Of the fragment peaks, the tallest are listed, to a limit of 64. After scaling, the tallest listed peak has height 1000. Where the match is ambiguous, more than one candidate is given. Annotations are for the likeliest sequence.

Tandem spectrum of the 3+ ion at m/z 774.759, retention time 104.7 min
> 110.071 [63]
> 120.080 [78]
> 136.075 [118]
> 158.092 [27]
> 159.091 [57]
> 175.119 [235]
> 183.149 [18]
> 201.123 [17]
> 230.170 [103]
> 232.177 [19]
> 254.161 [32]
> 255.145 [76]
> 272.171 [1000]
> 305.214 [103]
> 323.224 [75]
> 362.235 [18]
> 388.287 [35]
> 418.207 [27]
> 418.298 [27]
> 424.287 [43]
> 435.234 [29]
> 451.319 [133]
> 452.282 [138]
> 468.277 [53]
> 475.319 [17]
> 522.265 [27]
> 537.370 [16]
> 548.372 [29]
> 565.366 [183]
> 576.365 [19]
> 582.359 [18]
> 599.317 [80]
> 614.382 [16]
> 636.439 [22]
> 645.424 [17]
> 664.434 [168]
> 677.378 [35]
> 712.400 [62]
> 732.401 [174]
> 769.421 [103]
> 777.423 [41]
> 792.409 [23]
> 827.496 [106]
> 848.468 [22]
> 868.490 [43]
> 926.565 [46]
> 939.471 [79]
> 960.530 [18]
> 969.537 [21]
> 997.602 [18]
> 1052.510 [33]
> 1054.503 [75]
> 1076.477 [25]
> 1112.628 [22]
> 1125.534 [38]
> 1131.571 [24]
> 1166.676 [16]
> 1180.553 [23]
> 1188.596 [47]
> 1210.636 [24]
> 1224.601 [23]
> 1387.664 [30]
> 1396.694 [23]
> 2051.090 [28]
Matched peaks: F immonium 120.08; Y immonium 136.08; y1-NH3 158.09; y1 175.12; y2-H2O 254.16; y2-NH3 255.15; y2 272.17; cleaved tag 305.21; a1 424.29; b1 452.28; a2 537.37; b2 565.37; a3 636.44; b3 664.43; DEK(tmtpro) internal 677.38; DEK(tmtpro)D internal 792.41; b4 827.50; b5 926.57; b6 997.60; b7 1112.63; y7 1210.64; y9 1396.69; b12 2051.09
Sequence: (tmtpro)-FLVYVAN(deam)FDEK(tmtpro)DPR (99%)
Mods: a TMTpro tag on the N-terminus, deamidation on N7 and a TMTpro tag on K11 | Elemental formula: C96[13C]14H166N20[15N]4O30 | Calculated monoisotopic mass: 2321.2553 Da | Matched intensity: 59% | Backbone bonds with an ion: 9 of 13 | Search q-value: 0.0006 | Protein's organism: Mus musculus | Neutral mass: 2321.255 Da

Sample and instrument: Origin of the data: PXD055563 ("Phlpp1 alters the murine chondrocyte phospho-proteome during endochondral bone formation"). The sample is from Mus musculus. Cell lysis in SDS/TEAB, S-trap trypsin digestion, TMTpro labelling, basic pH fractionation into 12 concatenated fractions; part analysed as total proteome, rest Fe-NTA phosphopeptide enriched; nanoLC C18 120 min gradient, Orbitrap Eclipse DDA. Recorded for this sample: material: chondrocytes; extract: total protein (unenriched); fraction: 01. The digest was prepared with trypsin.